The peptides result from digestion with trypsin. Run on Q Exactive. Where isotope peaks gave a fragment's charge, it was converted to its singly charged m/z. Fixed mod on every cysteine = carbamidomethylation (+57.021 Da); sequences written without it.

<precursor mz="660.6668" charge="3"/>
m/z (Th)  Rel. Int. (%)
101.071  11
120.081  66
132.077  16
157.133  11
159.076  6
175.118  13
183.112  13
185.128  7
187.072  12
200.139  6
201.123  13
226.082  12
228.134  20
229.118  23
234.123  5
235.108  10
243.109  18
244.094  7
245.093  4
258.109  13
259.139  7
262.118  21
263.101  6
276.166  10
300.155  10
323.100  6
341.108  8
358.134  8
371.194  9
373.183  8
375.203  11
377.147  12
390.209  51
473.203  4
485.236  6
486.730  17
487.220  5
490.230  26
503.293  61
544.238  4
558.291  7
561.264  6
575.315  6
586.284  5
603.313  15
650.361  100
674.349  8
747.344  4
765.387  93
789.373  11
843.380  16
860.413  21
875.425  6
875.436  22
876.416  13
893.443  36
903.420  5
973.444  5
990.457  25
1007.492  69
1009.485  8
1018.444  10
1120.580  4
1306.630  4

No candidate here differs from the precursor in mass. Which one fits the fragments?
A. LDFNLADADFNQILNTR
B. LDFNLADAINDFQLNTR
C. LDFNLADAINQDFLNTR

C; LDFNLADAINQDFLNTR. Per candidate, the matched b and y ions number 12 for A, 14 for B and 16 for C.

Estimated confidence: 99%
Ions assigned: immonium Q 101.071, immonium F 120.081, int LA-CO 157.133, int AD-CO 159.076, y1 175.118, int LA 185.128, int AD 187.072, int NL-CO 200.139, a2 201.123, int NL 228.134, b2 229.118, int FN-CO 234.123, int DF-CO 235.108, int NQ 243.109, int QD 244.094, int ADA 258.109, y2-NH3 259.139, int FN 262.118, int DF 263.101, y2 276.166, int LAD 300.155, int NQD 358.134, int LADA 371.194, y3-NH3 373.183, int FNL 375.203, int DFN 377.147, y3 390.209, b4-NH3 473.203, b4 490.230, y4 503.293, a5 575.315, b5-NH3 586.284, b5 603.313, y5 650.361, b6 674.349, y6 765.387, b7 789.373, b8-NH3 843.380, b8 860.413, y7-H2O 875.436, y7-NH3 876.416, y7 893.443, y8-NH3 990.457, y8 1007.492, y9 1120.580, y11 1306.630